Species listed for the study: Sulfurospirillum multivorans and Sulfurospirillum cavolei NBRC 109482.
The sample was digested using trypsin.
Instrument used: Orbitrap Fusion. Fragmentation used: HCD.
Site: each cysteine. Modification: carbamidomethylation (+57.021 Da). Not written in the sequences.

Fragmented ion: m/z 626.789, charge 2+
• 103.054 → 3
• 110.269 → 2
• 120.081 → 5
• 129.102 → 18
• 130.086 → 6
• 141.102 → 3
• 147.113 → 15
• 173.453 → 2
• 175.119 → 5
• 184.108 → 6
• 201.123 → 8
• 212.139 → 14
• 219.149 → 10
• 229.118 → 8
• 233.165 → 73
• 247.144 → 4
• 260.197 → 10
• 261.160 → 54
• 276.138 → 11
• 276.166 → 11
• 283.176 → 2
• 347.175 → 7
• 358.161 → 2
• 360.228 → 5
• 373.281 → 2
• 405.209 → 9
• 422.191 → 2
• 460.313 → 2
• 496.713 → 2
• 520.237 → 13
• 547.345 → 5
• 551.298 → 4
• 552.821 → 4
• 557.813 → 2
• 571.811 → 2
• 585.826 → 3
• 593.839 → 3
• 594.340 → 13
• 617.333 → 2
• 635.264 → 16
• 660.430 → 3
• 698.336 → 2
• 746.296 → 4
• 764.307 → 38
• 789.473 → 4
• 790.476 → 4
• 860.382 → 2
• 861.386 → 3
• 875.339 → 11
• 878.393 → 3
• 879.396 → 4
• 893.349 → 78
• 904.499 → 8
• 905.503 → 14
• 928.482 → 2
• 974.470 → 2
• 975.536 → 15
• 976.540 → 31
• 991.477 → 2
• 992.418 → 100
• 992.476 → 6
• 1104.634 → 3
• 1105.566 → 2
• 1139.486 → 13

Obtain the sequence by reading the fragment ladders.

At charge 2+, a precursor m/z of 626.789 gives a neutral mass of 1251.563 Da.

y series from the C-terminal end, starting value H2O + H+ (19.018):
y1 175.119: +156.101 = R
y2 276.166: +101.047 = T
y3 405.209: +129.043 = E
y4 520.237: +115.028 = D
y5 635.264: +115.027 = D
y6 764.307: +129.043 = E
y7 893.349: +129.042 = E
y8 992.418: +99.069 = V
y9 1139.486: +147.068 = F
Delta (MH+ - last y): 113.08 = L/I

b-ion series, N-terminus onward, starting at 1.007 (a proton):
b2 261.160: +260.153 = a gap that could be F + L/I
b3 360.228: +99.068 = V

Answer: the peptide is LFVEEDDETR, with calculated mass 1251.562 Da. Caveat: nothing in these steps tells L from I.

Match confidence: 99%
Peak annotations: 175.12 is y(1), 276.17 is y(2), 405.21 is y(3), 520.24 is y(4), 635.26 is y(5), 764.31 is y(6), 893.35 is y(7), 992.42 is y(8), 496.71 is y(8)^2+, 1139.49 is y(9), 261.16 is b(2), 360.23 is b(3), 746.30 is y(6)-18, 875.34 is y(7)-18, 233.17 is a(2), 201.12 is internal VE-28, 219.15 is internal FV-28, 229.12 is internal VE, 247.14 is internal FV, 358.16 is internal VEE, 120.08 is Imm-F